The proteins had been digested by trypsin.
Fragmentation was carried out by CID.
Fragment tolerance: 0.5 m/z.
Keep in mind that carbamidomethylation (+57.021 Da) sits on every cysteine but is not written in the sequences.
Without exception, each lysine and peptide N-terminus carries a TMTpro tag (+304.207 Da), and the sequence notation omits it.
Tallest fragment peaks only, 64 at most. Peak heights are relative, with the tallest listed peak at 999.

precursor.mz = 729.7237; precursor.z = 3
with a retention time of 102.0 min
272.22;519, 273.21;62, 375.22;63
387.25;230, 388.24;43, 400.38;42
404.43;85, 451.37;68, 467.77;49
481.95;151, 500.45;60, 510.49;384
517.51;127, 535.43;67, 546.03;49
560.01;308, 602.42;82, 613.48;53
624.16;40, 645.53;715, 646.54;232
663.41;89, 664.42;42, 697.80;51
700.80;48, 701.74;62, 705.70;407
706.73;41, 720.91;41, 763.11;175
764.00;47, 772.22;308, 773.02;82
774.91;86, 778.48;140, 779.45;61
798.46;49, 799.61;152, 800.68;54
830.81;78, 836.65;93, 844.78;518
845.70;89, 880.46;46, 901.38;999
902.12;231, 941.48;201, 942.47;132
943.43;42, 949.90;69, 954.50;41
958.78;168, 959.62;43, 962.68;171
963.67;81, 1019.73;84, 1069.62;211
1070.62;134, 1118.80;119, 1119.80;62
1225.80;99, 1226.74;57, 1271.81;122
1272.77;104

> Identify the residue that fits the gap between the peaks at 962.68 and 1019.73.
Between the peaks lies a gap of 57.05, matching glycine (G), for which the residue mass is 57.02.

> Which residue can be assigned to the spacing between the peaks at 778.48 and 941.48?
Measured gap 163.00 versus residue mass 163.06: a match to tyrosine (Y).

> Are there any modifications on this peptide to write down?
No modifications to list.

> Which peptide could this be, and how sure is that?
VIQPGYGVQYDYLDPR
Confidence: secure

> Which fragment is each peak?
- 272.22: y2
- 387.25: y3
- 500.45: y4
- 663.41: y5
- 778.48: y6
- 941.48: y7
- 1069.62: y8
- 535.43: y8^2+
- 1225.80: y10
- 613.48: y10^2+
- 772.22: y13^2+
- 404.43: b1
- 517.51: b2
- 645.53: b3
- 799.61: b5
- 962.68: b6
- 481.95: b6^2+
- 1019.73: b7
- 510.49: b7^2+
- 1118.80: b8
- 560.01: b8^2+
- 624.16: b9^2+
- 705.70: b10^2+
- 844.78: b12^2+
- 901.38: b13^2+
- 958.78: b14^2+
- 763.11: b11^2+ or y13-H2O^2+
- 388.24: y3 isotope
- 646.54: b3 isotope
- 664.42: y5 isotope
- 779.45: y6 isotope
- 800.68: b5 isotope
- 942.47: y7 isotope
- 963.67: b6 isotope
- 1070.62: y8 isotope
- 1119.80: b8 isotope
- 1226.74: y10 isotope

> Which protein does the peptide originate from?
Isoform 1 of 5-taurinomethyluridine-[tRNA] synthase subunit MTO1, mitochondrial (MTO1, Q9Y2Z2-2), residues 276 to 291 (shared; other genes: 1).

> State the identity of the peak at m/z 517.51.
Assignment for m/z 517.51: b2, i.e. the first 2 residues (VI), charge 1+.

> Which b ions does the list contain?
b1, b2, b3, b5, b6, b7, b8, b9, b10, b12, b13 and b14.